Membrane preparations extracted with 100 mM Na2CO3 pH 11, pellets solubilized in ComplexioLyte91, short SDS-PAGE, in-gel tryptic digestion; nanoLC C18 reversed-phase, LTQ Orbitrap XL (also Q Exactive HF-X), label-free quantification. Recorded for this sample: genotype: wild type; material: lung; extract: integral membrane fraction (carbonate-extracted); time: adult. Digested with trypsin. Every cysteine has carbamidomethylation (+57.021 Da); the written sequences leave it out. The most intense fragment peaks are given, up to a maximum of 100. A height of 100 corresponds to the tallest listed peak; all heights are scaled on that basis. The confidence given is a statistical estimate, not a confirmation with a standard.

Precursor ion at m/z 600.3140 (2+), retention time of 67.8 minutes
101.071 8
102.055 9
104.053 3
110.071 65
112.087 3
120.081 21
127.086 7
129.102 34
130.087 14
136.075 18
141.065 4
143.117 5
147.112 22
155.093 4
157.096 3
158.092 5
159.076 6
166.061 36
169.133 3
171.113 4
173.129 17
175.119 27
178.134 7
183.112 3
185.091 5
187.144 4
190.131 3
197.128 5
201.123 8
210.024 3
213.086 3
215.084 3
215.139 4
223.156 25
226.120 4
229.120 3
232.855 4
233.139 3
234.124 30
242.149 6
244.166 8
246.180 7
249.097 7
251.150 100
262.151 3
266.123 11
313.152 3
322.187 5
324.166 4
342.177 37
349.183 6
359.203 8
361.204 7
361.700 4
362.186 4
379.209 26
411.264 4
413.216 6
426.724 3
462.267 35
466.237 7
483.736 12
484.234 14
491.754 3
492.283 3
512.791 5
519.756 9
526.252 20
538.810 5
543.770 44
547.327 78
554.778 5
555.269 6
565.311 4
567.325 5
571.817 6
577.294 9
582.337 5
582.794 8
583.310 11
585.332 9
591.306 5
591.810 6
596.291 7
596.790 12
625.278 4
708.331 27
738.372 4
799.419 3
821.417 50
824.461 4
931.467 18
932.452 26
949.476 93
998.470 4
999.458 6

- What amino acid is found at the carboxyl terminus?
  R, that is, arginine.

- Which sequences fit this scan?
  LHQLMDLSSR [very high]

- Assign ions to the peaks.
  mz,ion
175.119,y_1
262.151,y_2
349.183,y_3
462.267,y_4
577.294,y_5
708.331,y_6
821.417,y_7
949.476,y_8
543.770,y_9++
251.150,b_2
379.209,b_3
158.092,y_1-NH3
931.467,y_8-H2O
932.452,y_8-NH3
466.237,y_8-H2O++
233.139,b_2-H2O
362.186,b_3-NH3
223.156,a_2
591.306,precursor-H2O++
173.129,internal LS-CO
183.112,internal LS-H2O
201.123,internal LS
229.120,internal DL
242.149,internal QL
266.123,internal HQ
101.071,immonium Q
104.053,immonium M
110.071,immonium H
112.087,immonium R-NH3
591.810,precursor-H2O++ 13C

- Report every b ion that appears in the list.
  b2 and b3.

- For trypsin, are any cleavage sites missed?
  Zero.